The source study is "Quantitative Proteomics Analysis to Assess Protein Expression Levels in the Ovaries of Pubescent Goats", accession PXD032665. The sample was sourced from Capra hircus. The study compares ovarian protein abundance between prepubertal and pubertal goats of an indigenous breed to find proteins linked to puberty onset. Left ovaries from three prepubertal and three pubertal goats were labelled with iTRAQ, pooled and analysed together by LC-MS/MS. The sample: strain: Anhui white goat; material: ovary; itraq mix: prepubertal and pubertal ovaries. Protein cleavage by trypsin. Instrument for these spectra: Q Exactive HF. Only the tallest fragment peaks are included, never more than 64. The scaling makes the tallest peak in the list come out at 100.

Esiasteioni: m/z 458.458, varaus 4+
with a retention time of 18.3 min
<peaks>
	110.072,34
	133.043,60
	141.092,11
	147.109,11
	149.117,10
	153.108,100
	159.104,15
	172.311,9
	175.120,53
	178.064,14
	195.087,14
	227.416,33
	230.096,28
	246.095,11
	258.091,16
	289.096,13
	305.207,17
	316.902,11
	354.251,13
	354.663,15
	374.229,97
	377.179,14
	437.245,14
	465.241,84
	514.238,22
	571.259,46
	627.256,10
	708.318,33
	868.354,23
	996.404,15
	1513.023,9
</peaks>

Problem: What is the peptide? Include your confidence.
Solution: [iTRAQ8plex]-C[Carbamidomethyl]IPC[Carbamidomethyl]QC[Carbamidomethyl]HGHSDR
Probability correct: 99%
Lower-ranked matches: none

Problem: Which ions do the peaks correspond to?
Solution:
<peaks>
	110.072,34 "H immonium"
	133.043,60 "C(cam) immonium"
	141.092,11 "?"
	147.109,11 "?"
	149.117,10 "?"
	153.108,100 "?"
	159.104,15 "?"
	172.311,9 "?"
	175.120,53 "y1"
	178.064,14 "?"
	195.087,14 "internal HG"
	227.416,33 "?"
	230.096,28 "internal PC[Carbamidomethyl]-CO"
	246.095,11 "?"
	258.091,16 "internal PC[Carbamidomethyl]"
	289.096,13 "internal C[Carbamidomethyl]Q"
	305.207,17 "?"
	316.902,11 "?"
	354.251,13 "?"
	354.663,15 "y6++"
	374.229,97 "?"
	377.179,14 "y3"
	437.245,14 "a1"
	465.241,84 "b1"
	514.238,22 "y4"
	571.259,46 "y5"
	627.256,10 "y10++"
	708.318,33 "y6"
	868.354,23 "y7"
	996.404,15 "y8"
	1513.023,9 "?"
</peaks>

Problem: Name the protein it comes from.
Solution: Laminin subunit alpha-5 (A0A8C2PAL0), residues 1807 to 1818 (shared; other genes: 1).

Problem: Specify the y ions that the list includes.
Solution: y1, y3, y4, y5, y6, y7, y8 and y10.